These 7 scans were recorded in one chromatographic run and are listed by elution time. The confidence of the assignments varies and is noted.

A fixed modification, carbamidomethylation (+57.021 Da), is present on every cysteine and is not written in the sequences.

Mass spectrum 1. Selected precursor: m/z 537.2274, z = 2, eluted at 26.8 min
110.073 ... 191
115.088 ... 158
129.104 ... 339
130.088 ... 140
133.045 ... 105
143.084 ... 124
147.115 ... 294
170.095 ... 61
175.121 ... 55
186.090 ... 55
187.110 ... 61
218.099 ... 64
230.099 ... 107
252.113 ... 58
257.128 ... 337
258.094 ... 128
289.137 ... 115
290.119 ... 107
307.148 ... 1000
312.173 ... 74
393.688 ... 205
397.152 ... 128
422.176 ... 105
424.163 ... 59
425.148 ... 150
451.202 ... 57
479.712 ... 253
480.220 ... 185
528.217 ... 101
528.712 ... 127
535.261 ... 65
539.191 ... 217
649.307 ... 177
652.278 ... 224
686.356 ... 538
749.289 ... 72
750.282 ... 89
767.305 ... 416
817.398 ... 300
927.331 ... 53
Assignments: 110.073 is Imm-H, 129.104 is y1-H2O, 130.088 is y1-NH3, 133.045 is Imm-C(cam), 147.115 is y1, 252.113 is int(HN), 289.137 is y2-H2O, 290.119 is y2-NH3, 307.148 is y2, 393.688 is y6^2, 397.152 is a4, 422.176 is y3, 424.163 is int(GDHN), 425.148 is b4, 451.202 is y7^2, 479.712 is y8^2, 528.217 is prec-H2O^2, 528.712 is prec-NH3^2, 535.261 is y4, 539.191 is b5, 649.307 is y5, 652.278 is b6, 749.289 is b7-H2O, 750.282 is b7-NH3, 767.305 is b7, 927.331 is b8
Best hit: DGDHNIDCK
Est. probability: 0.99
Modified residues: only the fixed ones
Taxon: Carnobacterium divergens
Cleavage: one end was not made by the enzyme

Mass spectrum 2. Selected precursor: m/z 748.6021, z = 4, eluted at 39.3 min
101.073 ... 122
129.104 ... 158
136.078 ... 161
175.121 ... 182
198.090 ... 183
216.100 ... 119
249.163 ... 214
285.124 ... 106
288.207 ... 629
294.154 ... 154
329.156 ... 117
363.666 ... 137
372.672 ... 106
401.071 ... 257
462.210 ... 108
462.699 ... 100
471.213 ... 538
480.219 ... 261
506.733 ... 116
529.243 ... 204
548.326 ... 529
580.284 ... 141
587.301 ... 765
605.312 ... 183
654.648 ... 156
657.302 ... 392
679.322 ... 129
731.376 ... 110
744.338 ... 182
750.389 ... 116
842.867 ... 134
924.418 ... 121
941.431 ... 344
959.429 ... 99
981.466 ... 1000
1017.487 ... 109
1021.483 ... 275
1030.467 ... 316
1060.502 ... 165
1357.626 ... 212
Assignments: 101.073 is Imm-Q, 175.121 is y1, 198.090 is int(QS-H2O), 216.100 is int(QS), 288.207 is y2, 294.154 is y4-H2O^2, 329.156 is b5^2, 363.666 is b6-H2O^2, 372.672 is b6^2, 471.213 is b8-H2O^2, 480.219 is b8^2, 506.733 is b9-H2O^2, 529.243 is b4, 587.301 is y4-H2O, 605.312 is y4, 654.648 is y17^3, 657.302 is b5, 744.338 is b6, 959.429 is b8, 981.466 is y17^2, 1021.483 is y8, 1030.467 is b9, 1060.502 is y19^2
Best hit: RNEEQSQSAPASNQAEKDPFGDW(ox)DIR
Est. probability: 0.40

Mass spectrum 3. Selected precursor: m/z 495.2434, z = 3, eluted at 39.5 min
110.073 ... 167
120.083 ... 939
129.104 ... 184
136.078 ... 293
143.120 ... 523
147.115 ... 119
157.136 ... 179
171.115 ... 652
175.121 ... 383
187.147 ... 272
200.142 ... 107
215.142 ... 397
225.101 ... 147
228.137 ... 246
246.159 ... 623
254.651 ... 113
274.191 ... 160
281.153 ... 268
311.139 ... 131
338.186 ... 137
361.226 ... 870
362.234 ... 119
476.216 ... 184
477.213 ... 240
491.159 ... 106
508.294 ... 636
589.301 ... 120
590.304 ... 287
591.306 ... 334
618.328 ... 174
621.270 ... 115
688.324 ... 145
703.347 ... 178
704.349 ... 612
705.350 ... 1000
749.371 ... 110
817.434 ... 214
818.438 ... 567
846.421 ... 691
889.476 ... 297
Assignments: 110.073 is Imm-H, 120.083 is Imm-F, 175.121 is y1, 254.651 is y4^2, 274.191 is y2, 311.139 is b6-NH3^2, 338.186 is int(SHL), 361.226 is y3, 508.294 is y4, 621.270 is b6-NH3, 749.371 is y7, 846.421 is y8
Best hit: NGESHLPD(-h2o)GSFSVR
Est. probability: 0.20
Also possible: NGESHLPDGS(-h2o)FSVR 0.15
The site of the modification is ambiguous.

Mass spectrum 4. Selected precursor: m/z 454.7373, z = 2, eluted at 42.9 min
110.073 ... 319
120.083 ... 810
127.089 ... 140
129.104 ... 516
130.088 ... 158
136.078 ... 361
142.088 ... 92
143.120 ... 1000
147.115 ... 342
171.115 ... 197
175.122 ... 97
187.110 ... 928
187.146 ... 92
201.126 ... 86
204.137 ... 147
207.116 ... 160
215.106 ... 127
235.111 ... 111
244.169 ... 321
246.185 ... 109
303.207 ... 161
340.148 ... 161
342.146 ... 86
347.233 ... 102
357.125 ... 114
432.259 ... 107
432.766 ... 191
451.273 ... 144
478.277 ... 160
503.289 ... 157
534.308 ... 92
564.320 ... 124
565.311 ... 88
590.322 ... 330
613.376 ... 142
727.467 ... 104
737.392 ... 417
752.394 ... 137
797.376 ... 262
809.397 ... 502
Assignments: 120.083 is Imm-F, 129.104 is y1-H2O, 130.088 is y1-NH3, 147.115 is y1, 246.185 is y2, 347.233 is y3, 478.277 is y4, 565.311 is y5, 809.397 is y7
Best hit: VN(-nh3)FSMTVK
Est. probability: 0.75

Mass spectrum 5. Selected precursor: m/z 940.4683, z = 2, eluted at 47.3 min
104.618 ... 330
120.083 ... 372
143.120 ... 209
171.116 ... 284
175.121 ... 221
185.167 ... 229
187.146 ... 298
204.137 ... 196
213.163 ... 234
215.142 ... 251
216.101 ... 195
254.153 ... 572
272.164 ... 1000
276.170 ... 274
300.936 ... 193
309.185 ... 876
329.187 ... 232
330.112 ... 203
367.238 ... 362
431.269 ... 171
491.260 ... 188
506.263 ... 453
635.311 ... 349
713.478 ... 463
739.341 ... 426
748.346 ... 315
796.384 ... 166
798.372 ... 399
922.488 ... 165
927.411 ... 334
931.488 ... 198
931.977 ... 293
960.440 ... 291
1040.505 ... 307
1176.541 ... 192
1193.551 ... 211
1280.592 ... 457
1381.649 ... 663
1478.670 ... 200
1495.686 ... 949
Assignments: 143.120 is a2, 171.116 is b2, 175.121 is y1, 187.146 is int(IT-CO), 215.142 is int(IT), 216.101 is int(NT), 254.153 is b3-H2O, 272.164 is b3, 276.170 is y2, 329.187 is int(TIN), 367.238 is b4-H2O, 506.263 is y4, 635.311 is y5, 739.341 is y12-H2O^2, 748.346 is y12^2, 798.372 is y6, 927.411 is y7, 1040.505 is y8, 1176.541 is y9-NH3, 1193.551 is y9, 1280.592 is y10, 1381.649 is y11, 1478.670 is y12-NH3, 1495.686 is y12
Best hit: GITINTSH(ox)IEYETETR
Est. probability: 0.90
Modified residues: oxidation on H8
Taxon: Carnobacterium divergens

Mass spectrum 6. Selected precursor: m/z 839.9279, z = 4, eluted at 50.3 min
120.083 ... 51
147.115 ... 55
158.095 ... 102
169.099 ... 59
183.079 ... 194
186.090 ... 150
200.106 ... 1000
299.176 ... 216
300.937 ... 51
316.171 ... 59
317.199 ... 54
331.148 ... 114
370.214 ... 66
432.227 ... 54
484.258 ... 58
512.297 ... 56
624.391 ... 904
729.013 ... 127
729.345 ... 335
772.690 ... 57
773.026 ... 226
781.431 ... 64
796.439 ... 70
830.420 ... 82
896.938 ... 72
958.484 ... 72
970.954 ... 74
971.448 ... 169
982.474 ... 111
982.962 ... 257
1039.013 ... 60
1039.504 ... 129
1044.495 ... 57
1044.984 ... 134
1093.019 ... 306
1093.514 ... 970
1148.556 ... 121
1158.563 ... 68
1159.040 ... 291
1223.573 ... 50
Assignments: 147.115 is y1, 158.095 is a2, 186.090 is b2, 299.176 is b3, 370.214 is b4, 484.258 is b5, 781.431 is b8, 896.938 is y16^2, 958.484 is y26^3, 982.962 is y18^2, 1039.504 is y19^2, 1159.040 is y21-H2O^2, 1223.573 is y22-NH3^2
Best hit: NAIANPSLIQQEIGN(deam)GNEIGNHSWNHADLTK
Est. probability: 0.60
Also possible: NAIANPSLIQQEIGNGNEIGNHSWNHADLTK isolated at M+1 0.25
The 1 Da shift has two readings: isotope or deamidation.
Taxon: Carnobacterium divergens

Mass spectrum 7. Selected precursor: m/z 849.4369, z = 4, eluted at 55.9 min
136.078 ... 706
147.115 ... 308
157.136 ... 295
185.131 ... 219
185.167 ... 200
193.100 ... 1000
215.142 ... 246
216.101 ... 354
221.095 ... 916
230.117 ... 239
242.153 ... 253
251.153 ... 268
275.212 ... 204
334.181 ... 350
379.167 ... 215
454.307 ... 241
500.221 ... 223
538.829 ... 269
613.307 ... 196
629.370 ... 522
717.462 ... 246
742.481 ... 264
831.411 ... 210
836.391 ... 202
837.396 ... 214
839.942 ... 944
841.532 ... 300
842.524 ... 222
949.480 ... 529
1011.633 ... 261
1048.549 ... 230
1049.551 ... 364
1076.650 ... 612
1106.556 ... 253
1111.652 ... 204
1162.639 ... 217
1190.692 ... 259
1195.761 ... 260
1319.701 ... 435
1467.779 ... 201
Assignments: 136.078 is Imm-Y, 147.115 is y1, 193.100 is a2, 221.095 is b2, 275.212 is y2, 334.181 is b3, 379.167 is int(SQY), 538.829 is y9^2, 717.462 is y6, 1076.650 is y9, 1190.692 is y10
Best hit: GYLSQYM(ox)VTDNDKMEAVLENPYVLITDKK isolated at M+1
Est. probability: 0.50
Also possible: GYLSQYMVTDNDKM(ox)EAVLENPYVLITDKK isolated at M+1 0.40
The site of the modification is ambiguous.

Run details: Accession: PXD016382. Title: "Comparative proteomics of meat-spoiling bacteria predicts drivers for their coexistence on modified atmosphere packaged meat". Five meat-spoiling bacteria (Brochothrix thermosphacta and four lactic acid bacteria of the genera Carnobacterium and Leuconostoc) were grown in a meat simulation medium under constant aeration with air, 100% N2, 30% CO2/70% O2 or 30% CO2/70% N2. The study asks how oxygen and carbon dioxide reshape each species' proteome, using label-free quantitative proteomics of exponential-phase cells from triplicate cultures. Sample details: material: bacterial cells; medium: meat simulation medium; time: exponential growth phase. The digesting enzyme was trypsin. Spectra were acquired by HCD fragmentation; the instrument was Q Exactive HF-X.